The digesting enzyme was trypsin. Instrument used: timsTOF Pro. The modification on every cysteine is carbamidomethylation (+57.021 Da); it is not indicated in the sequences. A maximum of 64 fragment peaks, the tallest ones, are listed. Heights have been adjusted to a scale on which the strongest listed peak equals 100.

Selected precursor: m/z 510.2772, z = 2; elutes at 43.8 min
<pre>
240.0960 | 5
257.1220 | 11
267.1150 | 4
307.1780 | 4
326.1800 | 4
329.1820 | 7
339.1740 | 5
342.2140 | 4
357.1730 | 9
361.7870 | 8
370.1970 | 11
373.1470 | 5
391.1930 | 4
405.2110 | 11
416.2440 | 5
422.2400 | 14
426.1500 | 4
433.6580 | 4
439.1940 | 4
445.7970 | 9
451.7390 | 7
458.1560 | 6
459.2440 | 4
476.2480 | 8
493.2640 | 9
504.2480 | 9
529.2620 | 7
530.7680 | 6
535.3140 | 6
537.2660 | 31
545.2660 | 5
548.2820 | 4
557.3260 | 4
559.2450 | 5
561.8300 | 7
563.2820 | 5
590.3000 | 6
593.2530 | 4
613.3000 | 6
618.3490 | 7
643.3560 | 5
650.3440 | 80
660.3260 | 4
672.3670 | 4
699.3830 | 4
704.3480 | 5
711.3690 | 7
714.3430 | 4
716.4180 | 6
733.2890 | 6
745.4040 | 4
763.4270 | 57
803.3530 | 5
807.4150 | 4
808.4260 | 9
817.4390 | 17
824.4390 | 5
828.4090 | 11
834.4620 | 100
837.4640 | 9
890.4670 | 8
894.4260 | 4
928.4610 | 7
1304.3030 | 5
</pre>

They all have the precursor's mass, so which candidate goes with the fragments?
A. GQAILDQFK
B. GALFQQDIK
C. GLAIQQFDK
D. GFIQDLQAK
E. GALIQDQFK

Answer: A, GQAILDQFK.

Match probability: 0.99
Fragment annotation:
- y3+, 422.2400
- y4+, 537.2660
- y5+, 650.3440
- y6+, 763.4270
- y7+, 834.4620
- b3+, 257.1220
- y3-NH3+, 405.2110
- y7-NH3+, 817.4390
- b3-NH3+, 240.0960
- internal LDQ, 357.1730